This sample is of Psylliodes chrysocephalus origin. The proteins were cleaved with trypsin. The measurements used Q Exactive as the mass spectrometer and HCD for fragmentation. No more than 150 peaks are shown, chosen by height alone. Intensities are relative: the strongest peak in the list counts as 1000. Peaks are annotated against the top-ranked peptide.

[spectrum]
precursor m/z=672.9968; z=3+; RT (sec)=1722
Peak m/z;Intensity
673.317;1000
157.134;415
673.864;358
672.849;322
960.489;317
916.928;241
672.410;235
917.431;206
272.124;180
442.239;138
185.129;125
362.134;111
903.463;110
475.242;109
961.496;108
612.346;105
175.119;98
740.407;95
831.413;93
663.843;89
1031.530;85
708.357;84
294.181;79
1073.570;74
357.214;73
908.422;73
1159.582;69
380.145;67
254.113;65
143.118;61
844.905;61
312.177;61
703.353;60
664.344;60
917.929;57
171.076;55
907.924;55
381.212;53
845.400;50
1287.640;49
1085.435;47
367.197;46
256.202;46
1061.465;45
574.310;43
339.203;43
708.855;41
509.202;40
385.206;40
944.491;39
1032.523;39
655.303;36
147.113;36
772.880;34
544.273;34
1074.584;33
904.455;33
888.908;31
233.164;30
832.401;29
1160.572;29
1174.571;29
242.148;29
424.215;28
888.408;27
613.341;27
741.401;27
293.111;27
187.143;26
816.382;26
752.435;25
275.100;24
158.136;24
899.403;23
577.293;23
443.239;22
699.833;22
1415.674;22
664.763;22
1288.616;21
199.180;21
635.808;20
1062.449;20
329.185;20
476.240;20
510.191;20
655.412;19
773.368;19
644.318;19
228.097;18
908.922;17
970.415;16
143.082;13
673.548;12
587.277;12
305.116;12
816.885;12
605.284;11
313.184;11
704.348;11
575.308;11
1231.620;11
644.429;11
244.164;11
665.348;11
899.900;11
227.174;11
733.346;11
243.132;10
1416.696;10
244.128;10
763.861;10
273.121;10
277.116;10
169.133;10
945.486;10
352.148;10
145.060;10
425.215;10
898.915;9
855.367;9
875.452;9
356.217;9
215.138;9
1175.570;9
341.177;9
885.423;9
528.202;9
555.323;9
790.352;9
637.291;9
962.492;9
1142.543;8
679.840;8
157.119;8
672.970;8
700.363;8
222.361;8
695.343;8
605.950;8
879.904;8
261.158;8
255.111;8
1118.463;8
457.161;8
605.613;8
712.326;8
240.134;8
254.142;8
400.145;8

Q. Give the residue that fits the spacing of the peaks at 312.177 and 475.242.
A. Difference 163.065, in line with tyrosine (Y) (residue mass 163.063).

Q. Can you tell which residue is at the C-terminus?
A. R = arginine.

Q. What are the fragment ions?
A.
| m/z | ion |
|---|---|
| 175.119 | y1 |
| 312.177 | y2 |
| 475.242 | y3 |
| 574.310 | y4 |
| 703.353 | y5 |
| 831.413 | y6 |
| 944.491 | y7 |
| 1031.530 | y8 |
| 1159.582 | y9 |
| 1287.640 | y10 |
| 644.318 | y10++ |
| 679.840 | y11++ |
| 708.357 | y12++ |
| 772.880 | y13++ |
| 816.382 | y14++ |
| 844.905 | y15++ |
| 888.408 | y16++ |
| 916.928 | y17++ |
| 185.129 | b2 |
| 242.148 | b3 |
| 329.185 | b4 |
| 1142.543 | y9-NH3 |
| 635.808 | y10-NH3++ |
| 699.833 | y12-NH3++ |
| 763.861 | y13-H2O++ |
| 879.904 | y16-NH3++ |
| 907.924 | y17-H2O++ |
| 908.422 | y17-NH3++ |
| 712.326 | b9-H2O |
| 157.134 | a2 |
| 145.060 | int(GS) |
| 158.136 | a2 isotope |
| 313.184 | y2 isotope |
| 708.855 | y12++ isotope |
| 816.885 | y14++ isotope |
| 845.400 | y15++ isotope |
| 888.908 | y16++ isotope |
| 908.922 | y17-NH3++ isotope |
| 917.431 | y17++ isotope |
| 917.929 | y17++ 2nd isotope |
| 945.486 | y7 isotope |

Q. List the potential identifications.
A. {"AIGSGSEGAQQSLQEVYHR": "99%"}

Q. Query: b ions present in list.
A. b2, b3 and b4.